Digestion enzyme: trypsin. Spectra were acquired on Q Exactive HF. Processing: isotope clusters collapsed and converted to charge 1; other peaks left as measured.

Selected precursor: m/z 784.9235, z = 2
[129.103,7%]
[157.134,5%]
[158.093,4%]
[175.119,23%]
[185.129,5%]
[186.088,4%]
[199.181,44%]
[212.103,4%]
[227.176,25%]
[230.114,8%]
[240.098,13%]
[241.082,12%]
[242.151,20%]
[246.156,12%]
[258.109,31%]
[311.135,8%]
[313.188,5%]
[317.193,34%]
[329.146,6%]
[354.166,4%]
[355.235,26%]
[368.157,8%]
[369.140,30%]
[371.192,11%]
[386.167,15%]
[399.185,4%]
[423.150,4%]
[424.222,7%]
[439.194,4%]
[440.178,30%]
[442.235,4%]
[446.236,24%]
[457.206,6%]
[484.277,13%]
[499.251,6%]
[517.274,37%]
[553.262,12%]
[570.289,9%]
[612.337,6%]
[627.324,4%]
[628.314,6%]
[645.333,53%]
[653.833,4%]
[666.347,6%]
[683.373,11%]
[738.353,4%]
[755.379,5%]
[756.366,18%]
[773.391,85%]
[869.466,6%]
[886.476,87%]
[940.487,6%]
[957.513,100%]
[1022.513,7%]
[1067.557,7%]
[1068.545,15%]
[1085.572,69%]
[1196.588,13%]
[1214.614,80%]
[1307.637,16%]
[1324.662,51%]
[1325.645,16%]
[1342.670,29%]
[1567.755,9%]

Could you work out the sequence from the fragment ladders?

A neutral mass of 1567.832 Da follows from the precursor at m/z 784.9235 with charge 2+.

y-ion series, C-terminus onward, starting at 19.018 (water plus a proton):
y1 175.119: +156.101 = R
y2 246.156: +71.037 = A
y3 317.193: +71.037 = A
y4 446.236: +129.043 = E
y5 517.274: +71.038 = A
y6 645.333: +128.059 = Q
y7 773.391: +128.058 = Q
y8 886.476: +113.085 = L/I
y9 957.513: +71.037 = A
y10 1085.572: +128.059 = Q
y11 1214.614: +129.042 = E
y12 1342.670: +128.056 = Q
Taking the last y ion from MH+ leaves 226.17 = maybe L/I + L/I

b ladder, read from the N-terminal end, beginning with a proton (1.007):
b2 227.176: +226.169 = maybe L/I + L/I
b3 355.235: +128.059 = Q
b4 484.277: +129.042 = E
b5 612.337: +128.060 = Q
b6 683.373: +71.036 = A

What the steps support is <gap 226.169>QEQALQQAEAAR; they leave the rest open. Each L may be isoleucine.

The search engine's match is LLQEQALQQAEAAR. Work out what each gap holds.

226.169 Da is LL, whose residues add up to 226.168.
Total: 1567.832 Da calculated, 1567.832 Da from the precursor.

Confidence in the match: 0.99
Interpreted peaks: 157.134 [int(AL-CO)]; 158.093 [y(1)-NH3]; 175.119 [y(1)]; 185.129 [int(AL)]; 199.181 [a(2)]; 227.176 [b(2)]; 230.114 [int(QE-CO)]; 240.098 [int(QE-H2O)]; 242.151 [int(LQ)]; 246.156 [y(2)]; 258.109 [int(QE)]; 311.135 [int(EQA-H2O)]; 313.188 [int(QAL)]; 317.193 [y(3)]; 329.146 [int(EQA)]; 355.235 [b(3)]; 368.157 [int(QEQ-H2O)]; 371.192 [int(LQE)]; 386.167 [int(QEQ)]; 446.236 [y(4)]; 457.206 [int(QEQA)]; 484.277 [b(4)]; 499.251 [int(LQEQ)]; 517.274 [y(5)]; 612.337 [b(5)]; 627.324 [y(6)-H2O]; 645.333 [y(6)]; 666.347 [b(6)-NH3]; 683.373 [b(6)]; 755.379 [y(7)-H2O]; 756.366 [y(7)-NH3]; 773.391 [y(7)]; 886.476 [y(8)]; 940.487 [y(9)-NH3]; 957.513 [y(9)]; 1067.557 [y(10)-H2O]; 1068.545 [y(10)-NH3]; 1085.572 [y(10)]; 1214.614 [y(11)]; 1324.662 [y(12)-H2O]; 1325.645 [y(12)-NH3]; 1342.670 [y(12)]